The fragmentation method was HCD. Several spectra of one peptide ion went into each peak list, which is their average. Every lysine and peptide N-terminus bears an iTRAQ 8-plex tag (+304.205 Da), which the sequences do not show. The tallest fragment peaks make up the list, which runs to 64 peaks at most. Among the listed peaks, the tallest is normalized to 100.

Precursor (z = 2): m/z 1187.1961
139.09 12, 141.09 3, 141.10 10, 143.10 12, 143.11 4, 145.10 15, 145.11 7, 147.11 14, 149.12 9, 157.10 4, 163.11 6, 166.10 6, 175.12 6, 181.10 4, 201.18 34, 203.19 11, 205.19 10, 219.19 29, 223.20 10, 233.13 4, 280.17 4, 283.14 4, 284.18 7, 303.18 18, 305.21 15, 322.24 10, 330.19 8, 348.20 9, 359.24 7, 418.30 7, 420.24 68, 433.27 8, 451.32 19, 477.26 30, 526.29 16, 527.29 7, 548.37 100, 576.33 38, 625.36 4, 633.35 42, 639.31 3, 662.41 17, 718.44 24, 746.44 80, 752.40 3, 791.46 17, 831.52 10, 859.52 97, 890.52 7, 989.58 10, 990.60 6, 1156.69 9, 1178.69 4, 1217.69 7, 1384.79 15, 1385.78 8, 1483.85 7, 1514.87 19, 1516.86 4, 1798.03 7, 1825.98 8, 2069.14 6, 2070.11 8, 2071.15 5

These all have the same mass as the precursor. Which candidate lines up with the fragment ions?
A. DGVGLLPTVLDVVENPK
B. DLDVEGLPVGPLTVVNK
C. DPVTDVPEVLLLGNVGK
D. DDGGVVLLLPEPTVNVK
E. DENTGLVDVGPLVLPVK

DGVGLLPTVLDVVENPK, option A.

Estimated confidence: very strong, 99%
Matched peaks: 157.10 internal-GV | 305.21 intact tag | 420.24 b1 | 451.32 y1 | 477.26 b2 | 526.29 internal-PTVLD | 527.29 internal-PTVLD iso1 | 548.37 y2 | 576.33 b3 | 625.36 internal-PTVLDV | 633.35 b4 | 662.41 y3 | 718.44 a5 | 746.44 b5 | 791.46 y4 | 831.52 a6 | 859.52 b6 | 890.52 y5 | 989.58 y6 | 1156.69 b9 | 1178.69 precursor-NH3++ | 1217.69 y8 | 1384.79 b11 | 1385.78 b11 iso1 | 1483.85 b12 | 1514.87 y11 | 1798.03 y14